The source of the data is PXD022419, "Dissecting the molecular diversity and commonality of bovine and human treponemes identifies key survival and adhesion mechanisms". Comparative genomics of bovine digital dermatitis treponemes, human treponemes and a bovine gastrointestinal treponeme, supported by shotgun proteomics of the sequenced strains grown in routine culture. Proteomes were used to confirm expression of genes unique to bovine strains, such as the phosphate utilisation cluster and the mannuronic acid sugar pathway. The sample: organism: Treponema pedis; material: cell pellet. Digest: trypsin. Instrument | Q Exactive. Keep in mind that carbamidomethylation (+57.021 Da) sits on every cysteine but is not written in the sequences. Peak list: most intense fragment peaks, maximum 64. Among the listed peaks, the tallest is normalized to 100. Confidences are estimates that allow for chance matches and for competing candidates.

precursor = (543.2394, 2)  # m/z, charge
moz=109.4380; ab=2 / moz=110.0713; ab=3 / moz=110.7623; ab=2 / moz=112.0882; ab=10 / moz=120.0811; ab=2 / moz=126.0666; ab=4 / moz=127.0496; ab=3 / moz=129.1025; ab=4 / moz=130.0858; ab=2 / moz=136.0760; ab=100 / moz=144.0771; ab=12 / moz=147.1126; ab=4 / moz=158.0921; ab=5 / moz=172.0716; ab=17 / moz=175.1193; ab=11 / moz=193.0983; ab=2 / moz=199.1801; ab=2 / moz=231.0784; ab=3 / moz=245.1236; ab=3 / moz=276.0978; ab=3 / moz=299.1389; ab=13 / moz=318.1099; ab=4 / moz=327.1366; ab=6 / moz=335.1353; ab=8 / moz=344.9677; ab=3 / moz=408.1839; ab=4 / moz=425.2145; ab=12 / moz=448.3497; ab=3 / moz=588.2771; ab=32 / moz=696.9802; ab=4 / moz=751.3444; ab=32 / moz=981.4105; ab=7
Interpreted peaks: imm(R-NH3) at 112.09, imm(Y) at 136.08, a2 at 144.08, y1-NH3 at 158.09, b2 at 172.07, y1 at 175.12, y2-NH3 at 245.12, YY-CO internal at 299.14, b3-NH3 at 318.11, YY internal at 327.14, b3 at 335.14, y3-NH3 at 408.18, y3 at 425.21, y4 at 588.28, y5 at 751.34
Top candidate: NGYYYYSR 99%
Modified residues: none
Formula: C51H64N12O15
Explained intensity: 83%
Bond coverage: 5 of 7
Residues whose order the peaks leave open: N1-G2, Y6-S7